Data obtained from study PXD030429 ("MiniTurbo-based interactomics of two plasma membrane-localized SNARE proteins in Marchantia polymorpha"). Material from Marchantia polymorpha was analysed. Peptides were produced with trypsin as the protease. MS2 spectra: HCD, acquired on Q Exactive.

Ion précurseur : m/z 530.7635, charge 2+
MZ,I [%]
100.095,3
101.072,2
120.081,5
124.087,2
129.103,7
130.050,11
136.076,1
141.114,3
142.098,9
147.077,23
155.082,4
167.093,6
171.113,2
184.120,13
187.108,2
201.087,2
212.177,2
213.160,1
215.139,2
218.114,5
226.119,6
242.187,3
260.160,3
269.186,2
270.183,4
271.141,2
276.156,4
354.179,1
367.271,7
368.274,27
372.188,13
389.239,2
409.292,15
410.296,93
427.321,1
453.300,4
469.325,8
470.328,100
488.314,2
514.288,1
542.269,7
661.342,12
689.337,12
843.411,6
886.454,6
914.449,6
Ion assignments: {"y1 +Q": 147.077, "y2 +A": 218.114, "y4 +PG": 372.188, "b5": 542.269, "b6 +F": 689.337, "b8 +PG": 843.411, "b9 +A": 914.449, "y1-NH3": 130.050, "y2-NH3": 201.087, "y4-H2O": 354.179, "a6": 661.342, "a9": 886.454, "int(PGA)": 226.119, "Q immonium": 101.072, "F immonium": 120.081}
Sequence: RAEANFPGAQ 80%; alternatively anything else 20%